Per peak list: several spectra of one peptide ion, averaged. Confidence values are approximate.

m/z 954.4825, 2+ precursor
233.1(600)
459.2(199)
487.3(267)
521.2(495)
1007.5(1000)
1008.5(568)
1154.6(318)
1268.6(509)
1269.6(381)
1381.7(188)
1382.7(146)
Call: YSEFINFPIYLWSTK
Probability correct: 90%
Lower-ranked matches: none found
Formula: C95H130N18O24; Theoretical neutral mass: 1906.9505 Da; Cleavages seen: 5 of 14
Matched peaks: b2-H2O+ 233.1 | y4+ 521.2 | y8+ 1007.5 | y8+ isotope 1008.5 | y9+ 1154.6 | y10+ 1268.6 | y10+ isotope 1269.6 | y11+ 1381.7 | y11+ isotope 1382.7

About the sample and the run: This sample is of Zea mays origin. Fragmented by HCD. Low-resolution MS/MS; allow 0.5 m/z on fragment masses.